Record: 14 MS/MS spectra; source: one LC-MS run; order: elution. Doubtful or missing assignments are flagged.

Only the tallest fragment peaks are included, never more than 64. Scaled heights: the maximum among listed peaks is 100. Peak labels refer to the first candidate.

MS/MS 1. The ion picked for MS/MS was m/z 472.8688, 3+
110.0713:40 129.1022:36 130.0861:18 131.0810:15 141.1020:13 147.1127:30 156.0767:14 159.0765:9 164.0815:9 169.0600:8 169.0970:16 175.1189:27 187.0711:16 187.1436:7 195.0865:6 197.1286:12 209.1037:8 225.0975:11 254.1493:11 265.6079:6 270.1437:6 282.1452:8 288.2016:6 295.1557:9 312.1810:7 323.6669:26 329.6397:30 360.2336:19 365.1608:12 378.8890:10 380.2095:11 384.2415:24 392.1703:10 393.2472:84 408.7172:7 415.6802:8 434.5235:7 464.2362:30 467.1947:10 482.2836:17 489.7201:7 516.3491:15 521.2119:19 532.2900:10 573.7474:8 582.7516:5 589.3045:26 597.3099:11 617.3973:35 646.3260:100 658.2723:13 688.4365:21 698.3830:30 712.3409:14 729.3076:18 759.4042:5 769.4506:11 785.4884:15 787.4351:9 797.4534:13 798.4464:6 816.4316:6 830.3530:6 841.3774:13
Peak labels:
175.1189	y1 +R
288.2016	y2 +I
482.2836	y4 +GH
597.3099	y5 +D
712.3409	y6 +D
841.3774	y7 +E
489.7201	y8++ +H
582.7516	y10++ +EG
434.5235	y11+++ +H
573.7474	y10-H2O++
225.0975	a2
467.1947	precursor-NH3+++
110.0713	imm. H
Putative peptide: N(deam)HEGHEDDGHIR - 0.90; else NHEGHEDDGHIR isolated at M+1 - 0.05
The 1 Da shift has two readings: isotope or deamidation.
Formula: C56H81N21O23
Explained intensity: 16%
Precursor neutral mass: 1415.585 Da

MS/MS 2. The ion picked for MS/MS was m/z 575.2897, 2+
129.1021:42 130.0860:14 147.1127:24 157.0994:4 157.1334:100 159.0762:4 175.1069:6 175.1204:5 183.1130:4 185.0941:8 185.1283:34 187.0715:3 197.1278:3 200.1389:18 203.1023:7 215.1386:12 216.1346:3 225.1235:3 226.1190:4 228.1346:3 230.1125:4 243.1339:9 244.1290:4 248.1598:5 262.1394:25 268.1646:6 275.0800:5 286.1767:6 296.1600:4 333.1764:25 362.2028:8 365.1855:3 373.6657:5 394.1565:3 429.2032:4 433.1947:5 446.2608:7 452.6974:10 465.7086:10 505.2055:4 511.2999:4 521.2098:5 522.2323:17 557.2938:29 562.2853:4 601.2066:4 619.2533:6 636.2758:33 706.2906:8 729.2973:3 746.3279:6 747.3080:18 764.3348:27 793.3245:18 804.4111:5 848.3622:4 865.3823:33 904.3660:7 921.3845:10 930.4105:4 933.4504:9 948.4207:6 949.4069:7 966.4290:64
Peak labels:
147.1127	y1 +K
562.2853	y5
804.4111	y7 +EL
933.4504	y8 +E
216.1346	b2 +SK
129.1021	y1-H2O
130.0860	y1-NH3
Putative peptide: SKEELSQAEK isolated at M+1 - 0.45; else none of these - 0.55
Precursor neutral mass: 1148.565 Da (M+1 peak)

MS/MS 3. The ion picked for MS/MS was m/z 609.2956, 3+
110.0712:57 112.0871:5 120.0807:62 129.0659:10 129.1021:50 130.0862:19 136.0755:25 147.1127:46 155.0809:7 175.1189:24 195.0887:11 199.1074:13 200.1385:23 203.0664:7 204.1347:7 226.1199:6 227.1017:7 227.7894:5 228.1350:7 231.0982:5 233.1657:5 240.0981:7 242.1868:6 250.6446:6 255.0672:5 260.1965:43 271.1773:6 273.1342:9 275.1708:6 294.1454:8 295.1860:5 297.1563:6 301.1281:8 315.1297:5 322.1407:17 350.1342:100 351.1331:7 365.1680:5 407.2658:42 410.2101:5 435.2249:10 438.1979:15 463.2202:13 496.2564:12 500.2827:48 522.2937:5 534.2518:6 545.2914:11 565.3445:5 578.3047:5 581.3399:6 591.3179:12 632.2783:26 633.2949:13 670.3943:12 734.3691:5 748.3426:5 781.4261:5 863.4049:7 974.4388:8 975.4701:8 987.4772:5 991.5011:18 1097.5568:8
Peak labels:
147.1127	y1 +K
204.1347	y2 +G
275.1708	y3 +A
500.2827	y6 +PGA
250.6446	y6++
670.3943	y8 +GL
1097.5568	y12
195.0887	b2 +GH
632.2783	b7
365.1680	b8++ +P
129.1021	y1-H2O
130.0862	y1-NH3
781.4261	y9-NH3
226.1199	PGA internal
297.1563	PGAA internal
315.1297	GEQ internal
438.1979	P(ox)GPP(ox)G internal
110.0712	imm. H
Putative peptide: GHP(ox)GPP(ox)GPP(ox)GEQGLPGAAGK - 0.35; else none of these - 0.65
Precursor neutral mass: 1824.865 Da

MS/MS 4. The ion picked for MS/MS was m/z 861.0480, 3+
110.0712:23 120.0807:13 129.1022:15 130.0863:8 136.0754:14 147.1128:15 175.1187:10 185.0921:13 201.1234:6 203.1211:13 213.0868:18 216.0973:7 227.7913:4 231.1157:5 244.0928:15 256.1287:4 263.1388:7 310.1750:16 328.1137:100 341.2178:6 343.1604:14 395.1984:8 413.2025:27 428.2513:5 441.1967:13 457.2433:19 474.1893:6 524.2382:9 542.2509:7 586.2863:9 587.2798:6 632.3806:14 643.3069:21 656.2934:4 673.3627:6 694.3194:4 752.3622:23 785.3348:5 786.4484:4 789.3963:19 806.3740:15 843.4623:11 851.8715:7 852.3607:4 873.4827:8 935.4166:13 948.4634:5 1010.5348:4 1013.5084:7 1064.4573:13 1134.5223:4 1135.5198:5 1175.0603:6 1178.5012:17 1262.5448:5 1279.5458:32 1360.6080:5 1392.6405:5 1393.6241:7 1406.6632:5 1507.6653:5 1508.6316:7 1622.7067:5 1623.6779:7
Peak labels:
147.1128	y1 +K
789.3963	y7
395.1984	y7++
1134.5223	y10 +C(cam)NA
1360.6080	y12 +PE
244.0928	b2 +NE
343.1604	b3 +V
129.1022	y1-H2O
130.0863	y1-NH3
216.0973	a2
120.0807	imm. F
1135.5198	y10 iso1
Putative peptide: NEVLQFNTNC(cam)PEC(cam)NAPAQTNMK isolated at M+1 - 0.85; else none of these - 0.15
Formula: C105H166N32O38S3
Explained intensity: 17%
Precursor neutral mass: 2580.122 Da (M+1 peak)

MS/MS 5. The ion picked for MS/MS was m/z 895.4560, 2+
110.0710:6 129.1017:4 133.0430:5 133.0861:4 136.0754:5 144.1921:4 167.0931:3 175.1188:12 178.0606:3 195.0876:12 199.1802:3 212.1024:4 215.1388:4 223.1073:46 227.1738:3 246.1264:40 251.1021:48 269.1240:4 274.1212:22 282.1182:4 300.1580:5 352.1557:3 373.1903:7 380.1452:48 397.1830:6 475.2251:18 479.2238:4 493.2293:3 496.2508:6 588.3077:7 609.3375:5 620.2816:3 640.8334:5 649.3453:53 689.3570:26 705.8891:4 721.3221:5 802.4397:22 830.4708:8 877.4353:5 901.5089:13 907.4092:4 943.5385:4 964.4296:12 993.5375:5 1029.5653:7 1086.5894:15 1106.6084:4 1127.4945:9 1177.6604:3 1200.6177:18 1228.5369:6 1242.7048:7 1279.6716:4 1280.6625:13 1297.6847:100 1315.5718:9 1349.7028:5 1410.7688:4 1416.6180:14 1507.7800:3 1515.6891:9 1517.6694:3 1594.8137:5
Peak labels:
175.1188	y1 +R
830.4708	y7
993.5375	y8 +Y
1106.6084	y9 +I
1177.6604	y10 +A
1349.7028	y12 +GD
1507.7800	y14 +SA
1594.8137	y15 +S
195.0876	b2 +GH
282.1182	b3 +S
167.0931	a2
110.0710	imm. H
136.0754	imm. Y
Putative peptide: GHSSAGDAIYEVVSLQR isolated at M+1 - 0.70; else none of these - 0.30
Precursor neutral mass: 1788.897 Da (M+1 peak)

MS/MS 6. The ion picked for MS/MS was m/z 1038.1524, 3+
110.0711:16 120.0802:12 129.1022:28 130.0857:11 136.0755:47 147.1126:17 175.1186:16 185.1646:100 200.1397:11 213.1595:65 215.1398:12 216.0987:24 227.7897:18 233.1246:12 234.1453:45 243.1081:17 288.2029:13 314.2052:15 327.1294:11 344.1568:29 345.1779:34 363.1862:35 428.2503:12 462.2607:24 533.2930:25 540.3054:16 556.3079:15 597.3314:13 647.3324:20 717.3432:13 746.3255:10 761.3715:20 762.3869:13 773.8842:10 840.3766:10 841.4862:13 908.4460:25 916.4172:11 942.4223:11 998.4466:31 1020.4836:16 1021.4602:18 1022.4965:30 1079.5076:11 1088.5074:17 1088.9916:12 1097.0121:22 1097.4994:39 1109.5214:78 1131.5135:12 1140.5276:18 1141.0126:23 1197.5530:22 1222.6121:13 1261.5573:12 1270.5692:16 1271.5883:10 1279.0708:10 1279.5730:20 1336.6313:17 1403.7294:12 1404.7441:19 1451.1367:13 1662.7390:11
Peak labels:
147.1126	y1 +K
234.1453	y2 +S
363.1862	y3 +E
462.2607	y4 +V
533.2930	y5 +A
647.3324	y6 +N
761.3715	y7 +N
908.4460	y8 +F
1022.4965	y9 +N
1109.5214	y10 +S
1222.6121	y11 +I
1336.6313	y12 +N
1097.0121	y20++
1140.5276	y21++ +S
1197.5530	y22++ +N
1279.0708	y23++ +Y
213.1595	b2 +VI
314.2052	b3 +T
428.2503	b4 +N
556.3079	b5 +Q
129.1022	y1-H2O
130.0857	y1-NH3
345.1779	y3-H2O
1088.5074	y20-NH3++
1131.5135	y21-H2O++
1270.5692	y23-NH3++
185.1646	a2
215.1398	IT internal
216.0987	TN internal
243.1081	NQ internal
344.1568	TNQ internal
120.0802	imm. F
136.0755	imm. Y
1279.5730	y23++ iso1
Putative peptide: VITNQYNSPTGLYSSENISNFNNAVESK with a sodium ion in place of a proton (+21.982 Da); the site is not settled - 0.90
Precursor neutral mass: 3111.435 Da

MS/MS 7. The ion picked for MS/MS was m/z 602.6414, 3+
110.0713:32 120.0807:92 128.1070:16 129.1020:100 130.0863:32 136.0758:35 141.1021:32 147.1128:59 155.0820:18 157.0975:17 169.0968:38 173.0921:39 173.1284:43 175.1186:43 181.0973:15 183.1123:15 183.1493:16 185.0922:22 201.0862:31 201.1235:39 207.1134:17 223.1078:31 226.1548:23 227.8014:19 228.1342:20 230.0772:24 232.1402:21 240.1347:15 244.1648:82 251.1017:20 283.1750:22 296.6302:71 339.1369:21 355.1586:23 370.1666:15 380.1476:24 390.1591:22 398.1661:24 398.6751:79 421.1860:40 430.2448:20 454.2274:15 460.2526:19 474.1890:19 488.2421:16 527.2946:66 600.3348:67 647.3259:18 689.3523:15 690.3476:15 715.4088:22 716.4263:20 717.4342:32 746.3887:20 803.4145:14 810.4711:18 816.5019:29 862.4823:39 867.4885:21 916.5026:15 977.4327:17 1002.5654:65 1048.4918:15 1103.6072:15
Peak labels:
175.1186	y1 +R
430.2448	y4 +PAS
527.2946	y5 +P
1048.4918	y9
746.3887	y13++
201.0862	b2 +EA
207.1134	y4-NH3++
173.0921	a2
120.0807	imm. F
Putative peptide: EALAPFKDFMQPPASR isolated at M+1 - 0.65; else none of these - 0.35
Precursor neutral mass: 1804.902 Da (M+1 peak)

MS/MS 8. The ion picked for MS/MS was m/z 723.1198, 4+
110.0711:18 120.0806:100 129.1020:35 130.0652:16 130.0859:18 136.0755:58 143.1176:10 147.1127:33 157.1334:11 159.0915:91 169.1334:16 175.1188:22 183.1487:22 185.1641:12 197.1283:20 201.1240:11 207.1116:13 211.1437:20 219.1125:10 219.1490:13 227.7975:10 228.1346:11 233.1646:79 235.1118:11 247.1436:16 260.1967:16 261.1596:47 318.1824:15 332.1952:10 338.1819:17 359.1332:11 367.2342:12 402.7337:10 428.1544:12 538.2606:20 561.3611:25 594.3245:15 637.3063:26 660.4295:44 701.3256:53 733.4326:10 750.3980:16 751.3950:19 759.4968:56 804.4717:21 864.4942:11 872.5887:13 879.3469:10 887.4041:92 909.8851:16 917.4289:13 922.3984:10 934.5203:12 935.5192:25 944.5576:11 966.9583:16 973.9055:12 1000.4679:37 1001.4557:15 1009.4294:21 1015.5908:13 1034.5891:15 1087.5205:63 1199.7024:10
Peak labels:
147.1127	y1 +K
260.1967	y2 +I
561.3611	y5 +TSL
660.4295	y6 +V
759.4968	y7 +V
872.5887	y8 +I
261.1596	b2 +LF
129.1020	y1-H2O
130.0859	y1-NH3
233.1646	a2
110.0711	imm. H
120.0806	imm. F
Putative peptide: LFLNEDDKPHNPM(ox)VNAGAIVVTSLIK with a potassium ion in place of a proton (+37.956 Da); the site is not settled - 0.35; else none of these - 0.65
Precursor neutral mass: 2888.450 Da

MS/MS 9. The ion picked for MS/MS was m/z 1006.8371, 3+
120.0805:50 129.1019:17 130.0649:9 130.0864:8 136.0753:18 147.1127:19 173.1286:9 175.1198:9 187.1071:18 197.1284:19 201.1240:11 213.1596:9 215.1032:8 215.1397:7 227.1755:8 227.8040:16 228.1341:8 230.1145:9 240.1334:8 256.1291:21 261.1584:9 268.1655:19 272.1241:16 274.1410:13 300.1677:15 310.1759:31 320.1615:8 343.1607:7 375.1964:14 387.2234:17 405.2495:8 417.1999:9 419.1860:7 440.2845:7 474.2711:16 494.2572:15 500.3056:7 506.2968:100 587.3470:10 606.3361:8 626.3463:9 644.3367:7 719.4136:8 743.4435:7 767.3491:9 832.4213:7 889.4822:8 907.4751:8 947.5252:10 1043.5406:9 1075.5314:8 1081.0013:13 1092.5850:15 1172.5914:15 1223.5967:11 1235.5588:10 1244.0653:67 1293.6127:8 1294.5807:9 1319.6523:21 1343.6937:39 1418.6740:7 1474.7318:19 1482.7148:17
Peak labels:
147.1127	y1 +K
310.1759	y2 +Y
506.2968	y4 +PV
907.4751	y8
1092.5850	y10 +GQ
1223.5967	y11 +M
274.1410	b3 +SSV
387.2234	b4 +L
500.3056	b5 +L
129.1019	y1-H2O
130.0864	y1-NH3
889.4822	y8-H2O
1075.5314	y10-NH3
256.1291	b3-H2O
626.3463	b7-H2O
120.0805	imm. F
136.0753	imm. Y
Putative peptide: SSVLLGSISGGTDIISC(cam)FMGQNSSIPVYK isolated at M+1 - 0.90
Formula: C131H213N33O44S2
Explained intensity: 37%
Precursor neutral mass: 3017.489 Da (M+1 peak)

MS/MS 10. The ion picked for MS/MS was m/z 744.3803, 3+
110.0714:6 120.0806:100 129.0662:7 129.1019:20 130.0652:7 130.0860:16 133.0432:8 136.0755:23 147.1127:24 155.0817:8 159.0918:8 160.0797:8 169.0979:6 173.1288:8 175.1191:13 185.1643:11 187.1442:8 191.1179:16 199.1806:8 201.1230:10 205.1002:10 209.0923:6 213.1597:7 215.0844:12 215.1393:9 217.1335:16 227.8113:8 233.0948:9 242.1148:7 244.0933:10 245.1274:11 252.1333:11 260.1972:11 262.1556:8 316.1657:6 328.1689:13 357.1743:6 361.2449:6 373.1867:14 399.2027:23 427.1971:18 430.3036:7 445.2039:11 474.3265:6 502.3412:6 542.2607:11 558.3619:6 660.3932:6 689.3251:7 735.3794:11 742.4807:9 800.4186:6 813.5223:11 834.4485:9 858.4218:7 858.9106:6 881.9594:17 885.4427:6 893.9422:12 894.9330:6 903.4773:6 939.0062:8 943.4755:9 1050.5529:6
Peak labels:
147.1127	y1 +K
260.1972	y2 +L
187.1442	y3++ +L
430.3036	y4 +G
558.3619	y5 +Q
742.4807	y7 +AI
813.5223	y8 +A
858.4218	y16++
893.9422	y17++ +A
943.4755	y18++ +V
1050.5529	y20++ +TL
233.0948	b2 +MT
129.1019	y1-H2O
130.0860	y1-NH3
885.4427	y17-NH3++
215.0844	b2-H2O
328.1689	b3-H2O
205.1002	a2
136.0755	imm. Y
Putative peptide: MTLVASEDYGDTLAAIQGLLK and a sodium ion in place of a proton (+21.982 Da), position not fixed by the fragments - 0.90
Precursor neutral mass: 2230.119 Da

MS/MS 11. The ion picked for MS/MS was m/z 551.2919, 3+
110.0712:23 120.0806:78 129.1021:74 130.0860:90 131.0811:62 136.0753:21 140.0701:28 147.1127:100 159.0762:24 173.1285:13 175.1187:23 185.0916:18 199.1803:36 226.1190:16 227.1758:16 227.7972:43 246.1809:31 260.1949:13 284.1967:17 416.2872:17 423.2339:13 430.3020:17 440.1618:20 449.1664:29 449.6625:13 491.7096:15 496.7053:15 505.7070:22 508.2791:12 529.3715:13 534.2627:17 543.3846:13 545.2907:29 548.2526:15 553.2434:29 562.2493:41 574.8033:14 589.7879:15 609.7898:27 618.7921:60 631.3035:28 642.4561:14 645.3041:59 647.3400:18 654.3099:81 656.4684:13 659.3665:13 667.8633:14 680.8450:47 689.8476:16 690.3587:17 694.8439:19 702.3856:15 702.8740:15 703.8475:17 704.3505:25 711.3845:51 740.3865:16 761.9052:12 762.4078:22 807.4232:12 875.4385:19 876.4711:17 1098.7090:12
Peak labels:
147.1127	y1 +K
246.1809	y2 +V
173.1285	y3++ +V
416.2872	y4 +A
529.3715	y5 +L
642.4561	y6 +L
711.3845	y13++
761.9052	y14++ +T
508.2791	y14+++
129.1021	y1-H2O
130.0860	y1-NH3
659.3665	y12-NH3++
702.3856	y13-H2O++
702.8740	y13-NH3++
545.2907	precursor-H2O+++
284.1967	LAV internal
Putative peptide: ETSGNLEQLLLAVVK plus a potassium ion in place of a proton (+37.956 Da), site not determined - 0.90
Precursor neutral mass: 1650.854 Da

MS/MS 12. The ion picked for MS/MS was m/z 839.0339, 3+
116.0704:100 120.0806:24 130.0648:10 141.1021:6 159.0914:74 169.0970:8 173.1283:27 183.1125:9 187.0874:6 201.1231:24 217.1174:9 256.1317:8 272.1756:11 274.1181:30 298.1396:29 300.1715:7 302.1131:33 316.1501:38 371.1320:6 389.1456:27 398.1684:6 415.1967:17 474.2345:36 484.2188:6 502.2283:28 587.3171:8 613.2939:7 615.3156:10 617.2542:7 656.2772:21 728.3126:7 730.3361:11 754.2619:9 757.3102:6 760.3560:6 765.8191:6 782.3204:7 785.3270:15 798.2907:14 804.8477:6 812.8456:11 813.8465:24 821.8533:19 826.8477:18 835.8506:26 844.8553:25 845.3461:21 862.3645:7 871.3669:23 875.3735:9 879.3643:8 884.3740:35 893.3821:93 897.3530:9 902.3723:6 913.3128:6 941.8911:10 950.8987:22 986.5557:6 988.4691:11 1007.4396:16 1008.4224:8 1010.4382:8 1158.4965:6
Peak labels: no ion series assigned
Putative peptide: unidentified
Precursor neutral mass: 2514.080 Da

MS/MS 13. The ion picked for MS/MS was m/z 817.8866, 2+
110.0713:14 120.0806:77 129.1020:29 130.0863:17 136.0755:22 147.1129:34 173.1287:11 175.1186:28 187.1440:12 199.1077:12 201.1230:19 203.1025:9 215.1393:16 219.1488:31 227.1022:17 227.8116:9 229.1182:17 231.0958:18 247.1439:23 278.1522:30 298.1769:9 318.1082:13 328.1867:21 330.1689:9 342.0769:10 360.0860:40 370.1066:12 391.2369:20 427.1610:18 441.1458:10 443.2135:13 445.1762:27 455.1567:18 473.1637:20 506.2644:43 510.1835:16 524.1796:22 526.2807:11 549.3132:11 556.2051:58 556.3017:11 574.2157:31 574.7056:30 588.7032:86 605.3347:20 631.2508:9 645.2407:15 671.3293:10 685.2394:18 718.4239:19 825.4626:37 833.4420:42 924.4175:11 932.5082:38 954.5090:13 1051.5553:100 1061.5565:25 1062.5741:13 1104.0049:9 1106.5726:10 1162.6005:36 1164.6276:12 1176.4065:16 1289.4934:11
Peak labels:
147.1129	y1 +K
278.1522	y2 +M
391.2369	y3 +L
506.2644	y4 +D
605.3347	y5 +V
718.4239	y6 +L
833.4420	y7 +D
932.5082	y8 +V
1061.5565	y9 +E
1162.6005	y10 +T
360.0860	b3 +C(pyrocam)DT
473.1637	b4 +L
574.2157	b5 +T
129.1020	y1-H2O
130.0863	y1-NH3
342.0769	b3-H2O
455.1567	b4-H2O
556.2051	b5-H2O
685.2394	b6-H2O
445.1762	a4
328.1867	VDL internal
443.2135	DLVD internal
Putative peptide: C(pyrocam)DTLTEVDLVDLMK - 0.70; else none of these - 0.30
Precursor neutral mass: 1633.759 Da

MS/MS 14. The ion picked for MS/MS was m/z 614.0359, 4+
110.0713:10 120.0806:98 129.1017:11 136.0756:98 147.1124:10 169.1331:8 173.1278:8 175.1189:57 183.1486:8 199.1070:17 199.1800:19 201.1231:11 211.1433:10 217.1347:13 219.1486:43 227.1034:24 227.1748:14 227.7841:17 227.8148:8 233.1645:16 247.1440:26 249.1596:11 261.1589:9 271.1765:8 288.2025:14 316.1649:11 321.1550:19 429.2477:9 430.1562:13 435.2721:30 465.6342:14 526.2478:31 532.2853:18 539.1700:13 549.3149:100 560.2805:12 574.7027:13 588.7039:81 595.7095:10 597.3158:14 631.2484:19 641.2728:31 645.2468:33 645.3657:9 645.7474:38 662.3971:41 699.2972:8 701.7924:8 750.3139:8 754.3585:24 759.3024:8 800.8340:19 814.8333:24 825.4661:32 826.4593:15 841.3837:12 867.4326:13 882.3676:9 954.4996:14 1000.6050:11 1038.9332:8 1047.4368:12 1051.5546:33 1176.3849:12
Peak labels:
175.1189	y1 +R
288.2025	y2 +I
435.2721	y3 +F
549.3149	y4 +N
662.3971	y5 +L
825.4661	y6 +Y
954.4996	y7 +E
1051.5546	y8 +P
1047.4368	y16++
247.1440	b2 +VF
1176.3849	b9
271.1765	y2-NH3
532.2853	y4-NH3
645.3657	y5-NH3
1038.9332	y16-NH3++
219.1486	a2
183.1486	IP-CO internal
199.1070	PE-CO internal
199.1800	LI-CO internal
211.1433	IP internal
227.1034	PE internal
227.1748	LI internal
233.1645	FI-CO internal
261.1589	FI internal
120.0806	imm. F
136.0756	imm. Y
Putative peptide: VFIMDNC(cam)EELIPEYLNFIR, carrying a calcium ion in place of two protons (+37.947 Da) at an undetermined site - 0.90
Precursor neutral mass: 2452.114 Da

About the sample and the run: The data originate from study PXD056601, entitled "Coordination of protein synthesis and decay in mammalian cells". The sample was prepared from Mus musculus. Protein cleavage by trypsin. Which instrument and fragmentation? Orbitrap Exploris 480 and HCD.